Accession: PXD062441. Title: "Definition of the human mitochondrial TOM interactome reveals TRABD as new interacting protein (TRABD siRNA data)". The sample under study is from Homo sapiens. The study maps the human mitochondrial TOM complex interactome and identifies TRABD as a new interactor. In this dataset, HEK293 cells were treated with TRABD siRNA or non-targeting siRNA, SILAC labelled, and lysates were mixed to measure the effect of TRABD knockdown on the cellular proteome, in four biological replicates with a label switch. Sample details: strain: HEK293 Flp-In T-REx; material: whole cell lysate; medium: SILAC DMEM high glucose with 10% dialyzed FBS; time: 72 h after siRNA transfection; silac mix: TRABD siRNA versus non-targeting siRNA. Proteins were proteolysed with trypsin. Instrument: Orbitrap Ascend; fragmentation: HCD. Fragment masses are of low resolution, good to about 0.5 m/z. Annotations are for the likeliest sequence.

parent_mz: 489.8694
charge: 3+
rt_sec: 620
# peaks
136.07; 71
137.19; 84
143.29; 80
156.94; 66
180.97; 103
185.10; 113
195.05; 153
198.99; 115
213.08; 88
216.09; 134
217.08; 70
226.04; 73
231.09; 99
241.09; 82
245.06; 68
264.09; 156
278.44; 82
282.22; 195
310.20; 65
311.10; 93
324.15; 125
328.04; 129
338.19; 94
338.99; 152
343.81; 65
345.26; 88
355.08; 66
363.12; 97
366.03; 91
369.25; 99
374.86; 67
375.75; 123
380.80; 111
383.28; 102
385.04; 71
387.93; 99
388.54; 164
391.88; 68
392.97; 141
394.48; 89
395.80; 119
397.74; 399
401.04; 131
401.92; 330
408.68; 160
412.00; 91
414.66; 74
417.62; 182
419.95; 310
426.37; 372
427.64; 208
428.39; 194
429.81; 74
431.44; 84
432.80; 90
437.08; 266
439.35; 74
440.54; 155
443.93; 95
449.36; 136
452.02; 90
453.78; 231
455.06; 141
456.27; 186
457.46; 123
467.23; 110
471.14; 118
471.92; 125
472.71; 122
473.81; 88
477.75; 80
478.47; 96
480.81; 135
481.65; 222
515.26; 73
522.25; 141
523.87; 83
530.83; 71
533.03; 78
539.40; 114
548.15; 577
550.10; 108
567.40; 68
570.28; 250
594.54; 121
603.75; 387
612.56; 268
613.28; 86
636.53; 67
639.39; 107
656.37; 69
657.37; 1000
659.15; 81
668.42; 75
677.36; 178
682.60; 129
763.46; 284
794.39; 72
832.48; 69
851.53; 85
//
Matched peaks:
185.10,y1 +R(+10)
282.22,y2 +P
369.25,y3 +S
456.27,y4 +S
570.28,y5 +N
657.37,y6 +S
794.39,y7 +H
397.74,y7²⁺
851.53,y8 +G
426.37,y8²⁺
548.15,y10²⁺ +DE
677.36,y12²⁺ +EE
603.75,y11-H2O²⁺
226.04,b2-H2O
355.08,b3-H2O
216.09,a2
345.26,a3
Rank 1: NEEDEGHSNSSPR(+10) (prob. 99%)
Modified residues: a heavy SILAC label on R13; Theoretical neutral mass: 1466.5897 Da; Precursor error: -2.3 ppm; Intensity explained: 30%; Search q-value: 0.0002; Protein: Heterogeneous nuclear ribonucleoprotein D0 (HNRNPD, Q14103)